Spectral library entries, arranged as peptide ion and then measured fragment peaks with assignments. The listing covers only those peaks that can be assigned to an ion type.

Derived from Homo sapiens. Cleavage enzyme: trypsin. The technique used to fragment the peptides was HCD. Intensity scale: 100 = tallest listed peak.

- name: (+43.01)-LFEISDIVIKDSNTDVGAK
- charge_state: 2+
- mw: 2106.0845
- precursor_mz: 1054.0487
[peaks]
147.11=14 y1+
157.10=28 b1+
201.12=6 y2-NH3+
218.15=6 y2+
275.17=34 y3+
277.12=66 FE internal
304.17=68 b2+
316.15=14 ISD internal
374.24=34 y4+
390.20=31 FEI internal
415.22=17 SDIV internal
433.21=100 b3+
489.27=7 y5+
546.29=29 b4+
590.31=7 y6+
633.32=6 b5+
774.37=6 y8-NH3+
791.39=26 y8+
888.40=7 y9-H2O+
906.42=28 y9+
1034.51=34 y10+
1147.60=26 y11+
1246.66=26 y12+
1247.67=29 y12+ 13C
1561.80=19 y15+
Conf.: very strong

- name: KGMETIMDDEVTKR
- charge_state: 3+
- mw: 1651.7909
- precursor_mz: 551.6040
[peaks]
175.12=51 y1+
303.21=15 y2+
307.69=28 y5-H2O++
316.69=14 y5++
374.20=34 y6++
404.26=83 y3+
497.24=30 y8++
503.33=65 y4+
529.24=36 b5-H2O+
545.93=43 parent-NH3+++
547.25=43 b5+
604.30=16 y10++
632.37=44 y5+
642.33=20 b6-H2O+
660.34=78 b6+
747.40=48 y6+
762.85=39 y13++
791.38=14 b7+
862.43=100 y7+
906.40=19 b8+
975.45=15 y8-H2O+
993.47=68 y8+
1021.44=29 b9+
1150.47=29 b10+
Conf.: very strong